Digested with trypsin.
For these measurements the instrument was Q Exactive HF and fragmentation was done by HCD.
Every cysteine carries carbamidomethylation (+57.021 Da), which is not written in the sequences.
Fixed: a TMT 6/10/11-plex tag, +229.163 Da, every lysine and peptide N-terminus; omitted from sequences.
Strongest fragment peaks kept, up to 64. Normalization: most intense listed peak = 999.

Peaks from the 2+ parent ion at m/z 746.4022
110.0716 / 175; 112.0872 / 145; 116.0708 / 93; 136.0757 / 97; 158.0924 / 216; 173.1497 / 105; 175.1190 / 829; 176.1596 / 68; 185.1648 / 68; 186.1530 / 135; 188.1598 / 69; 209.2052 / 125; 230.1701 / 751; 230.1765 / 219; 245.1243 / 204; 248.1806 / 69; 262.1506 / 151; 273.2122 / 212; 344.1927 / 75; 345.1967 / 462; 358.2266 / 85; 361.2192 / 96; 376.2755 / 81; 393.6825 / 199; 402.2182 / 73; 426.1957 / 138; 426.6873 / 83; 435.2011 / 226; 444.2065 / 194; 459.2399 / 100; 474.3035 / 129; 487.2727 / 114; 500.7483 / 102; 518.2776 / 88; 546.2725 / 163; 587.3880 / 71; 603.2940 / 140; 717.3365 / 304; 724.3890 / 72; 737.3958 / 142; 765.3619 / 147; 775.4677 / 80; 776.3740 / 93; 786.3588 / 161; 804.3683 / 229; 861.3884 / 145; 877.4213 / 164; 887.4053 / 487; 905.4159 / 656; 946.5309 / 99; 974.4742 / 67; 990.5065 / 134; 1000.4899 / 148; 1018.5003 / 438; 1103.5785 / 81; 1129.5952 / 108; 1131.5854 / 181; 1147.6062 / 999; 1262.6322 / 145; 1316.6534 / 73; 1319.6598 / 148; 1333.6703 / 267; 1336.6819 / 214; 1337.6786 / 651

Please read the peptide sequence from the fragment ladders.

Precursor m/z 746.4022, charge 2+, neutral mass 1490.790 Da.

y ladder from the C-terminus, baseline water + proton = 19.018:
y1 175.1190: +156.1012 = R
y2 262.1506: +87.0316 = S
y3 361.2192: +99.0686 = V
y4 474.3035: +113.0843 = L/I
y5 587.3880: +113.0845 = L/I
y7 775.4677: +188.0797 = possibly G + M, or S + T
y9 946.5309: +171.0632 = possibly G + N
y? 1147.6062: +201.0753 = possibly N + S
Between the last y ion and the whole peptide (MH+): 344.19 = D with the terminal +229.16

Take a proton (1.007) as the start and read the b series from the N-terminus:
b1 345.1967: +344.1894 = D with the terminal +229.16
b2 402.2182: +57.0215 = G
b3 459.2399: +57.0217 = G
b4 546.2725: +87.0326 = S
b5 603.2940: +57.0215 = G
b6 717.3365: +114.0425 = N
b7 804.3683: +87.0318 = S
b8 905.4159: +101.0476 = T
b9 1018.5003: +113.0844 = L/I
b10 1131.5854: +113.0851 = L/I
Interval from the last b ion to the full peptide (MH+ less H2O): 342.20 = unidentified residues

Sequence matched: DGGSGNSTIIVSR (theoretical mass 1490.789 Da). The steps do not tell L from I, so the letters chosen there are not shown by the ladders.

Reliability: very high
Peaks accounted for: 1147.6062: y_12, 175.1190: y_1, 230.1701: whole tag, 905.4159: b_8, 887.4053: b_8-H2O, 345.1967: b_1, 1018.5003: b_9, 717.3365: b_6, 804.3683: b_7, 158.0924: y_1-NH3, 245.1243: y_2-NH3, 1131.5854: b_10, 877.4213: a_8, 546.2725: b_4, 786.3588: b_7-H2O, 262.1506: y_2, 1000.4899: b_9-H2O, 112.0872: immonium R-NH3, 737.3958: precursor-H2O²⁺, 603.2940: b_5, 990.5065: a_9, 474.3035: y_4, 1129.5952: y_12-H2O, 459.2399: b_3, 946.5309: y_9, 361.2192: y_3, 776.3740: a_7, 518.2776: a_4, 775.4677: y_7, 344.1927: y_3-NH3, 402.2182: b_2, 587.3880: y_5